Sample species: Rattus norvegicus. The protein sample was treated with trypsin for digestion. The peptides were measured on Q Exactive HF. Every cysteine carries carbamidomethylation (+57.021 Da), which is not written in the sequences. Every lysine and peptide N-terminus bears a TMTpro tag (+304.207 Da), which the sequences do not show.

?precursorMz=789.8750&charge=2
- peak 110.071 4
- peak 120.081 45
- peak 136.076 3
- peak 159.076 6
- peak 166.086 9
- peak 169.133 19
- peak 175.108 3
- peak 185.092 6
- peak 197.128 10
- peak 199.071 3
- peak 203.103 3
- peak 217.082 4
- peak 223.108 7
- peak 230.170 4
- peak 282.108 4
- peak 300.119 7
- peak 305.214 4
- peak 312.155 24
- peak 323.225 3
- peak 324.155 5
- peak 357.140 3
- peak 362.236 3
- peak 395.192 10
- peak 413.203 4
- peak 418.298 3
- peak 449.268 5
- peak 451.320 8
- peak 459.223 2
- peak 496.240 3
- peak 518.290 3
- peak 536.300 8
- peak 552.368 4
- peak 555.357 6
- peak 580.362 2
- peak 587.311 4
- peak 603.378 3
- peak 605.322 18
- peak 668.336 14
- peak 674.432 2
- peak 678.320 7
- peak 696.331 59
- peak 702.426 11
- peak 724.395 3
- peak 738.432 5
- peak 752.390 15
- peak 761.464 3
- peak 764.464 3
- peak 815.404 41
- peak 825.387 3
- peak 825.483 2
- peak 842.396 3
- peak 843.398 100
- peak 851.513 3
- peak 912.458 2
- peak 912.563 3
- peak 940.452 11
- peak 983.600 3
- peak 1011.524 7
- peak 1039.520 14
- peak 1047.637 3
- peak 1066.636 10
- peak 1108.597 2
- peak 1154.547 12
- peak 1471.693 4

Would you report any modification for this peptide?
No modification to report.

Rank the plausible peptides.
GSSCFPVDTTGF (99%)

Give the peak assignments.
y(1) +F (166.09) | y(2) +G (223.11) | y(3) +T (324.16) | b(1) +G (362.24) | b(2) +S (449.27) | b(3) +S (536.30) | b(4) +C (696.33) | b(5) +F (843.40) | b(6) +P (940.45) | b(7) +V (1039.52) | b(8) +D (1154.55) | b(3)-H2O (518.29) | b(4)-H2O (678.32) | b(5)-H2O (825.39) | a(4) (668.34) | a(5) (815.40) | a(6) (912.46) | a(7) (1011.52) | internal TG (159.08) | internal PV-CO (169.13) | internal TT-CO (175.11) | internal TT-H2O (185.09) | internal PV (197.13) | internal DT-H2O (199.07) | internal TT (203.10) | internal DT (217.08) | internal PVD (312.16) | internal PVDT (413.20) | internal FPVD (459.22) | immonium F (120.08) | whole tag (305.21)

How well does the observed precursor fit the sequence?
Error in ppm: -0.1 (calculated m/z 789.8751).

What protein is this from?
Beta-adducin (Add2, Q05764), residues 198 to 209.

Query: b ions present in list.
b1, b2, b3, b4, b5, b6, b7 and b8.

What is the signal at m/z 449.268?
The peak at m/z 449.268 is the ion b(2), which here means the first 2 residues (GS), charge 1+.